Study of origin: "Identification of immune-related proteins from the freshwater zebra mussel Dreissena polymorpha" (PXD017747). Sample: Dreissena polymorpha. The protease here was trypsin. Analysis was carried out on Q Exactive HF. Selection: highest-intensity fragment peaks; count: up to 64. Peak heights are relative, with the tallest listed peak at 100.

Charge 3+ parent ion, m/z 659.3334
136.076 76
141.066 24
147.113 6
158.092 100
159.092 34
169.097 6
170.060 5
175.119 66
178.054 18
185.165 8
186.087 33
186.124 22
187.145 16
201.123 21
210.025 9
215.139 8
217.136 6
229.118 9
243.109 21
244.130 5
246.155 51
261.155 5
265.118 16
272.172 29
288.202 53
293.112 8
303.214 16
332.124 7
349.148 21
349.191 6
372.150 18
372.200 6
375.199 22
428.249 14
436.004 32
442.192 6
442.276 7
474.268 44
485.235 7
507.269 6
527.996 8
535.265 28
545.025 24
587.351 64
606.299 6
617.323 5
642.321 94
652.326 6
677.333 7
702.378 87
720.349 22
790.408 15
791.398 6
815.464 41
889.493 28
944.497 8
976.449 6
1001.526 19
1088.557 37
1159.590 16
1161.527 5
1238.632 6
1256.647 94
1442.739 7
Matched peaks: y1+ +R = 175.12; y2+ +A = 246.16; y3+ +E = 375.20; y4+ +V = 474.27; y5+ +I = 587.35; y6+ +D = 702.38; y7+ +I = 815.46; y8+ +E = 944.50; y9+ +G = 1001.53; y10+ +S = 1088.56; y11+ +A = 1159.59; y12+ +P = 1256.65; y13+ +W = 1442.74; b2+ +NA = 186.09; b3+ +Y = 349.15; b6+ +GKW = 720.35; b11+ = 1161.53; y12-H2O+ = 1238.63; b3-NH3+ = 332.12; a2+ = 158.09; int. PA = 169.10; int. GK = 186.12; int. ID-CO = 201.12; int. ID = 229.12; int. PASGE = 442.19; int. YGKW = 535.27; immonium Y = 136.08; immonium W = 159.09
Candidate: NAYGKWPASGEIDIVEAR
Conf.: high
Share of listed intensity explained: 63%
Protein: Uncharacterized protein (DPMN_006628, A0A9D4MVT4)
Precursor neutral mass: 1974.978 Da
Stretches of unproven order: N1-A2, G4-K5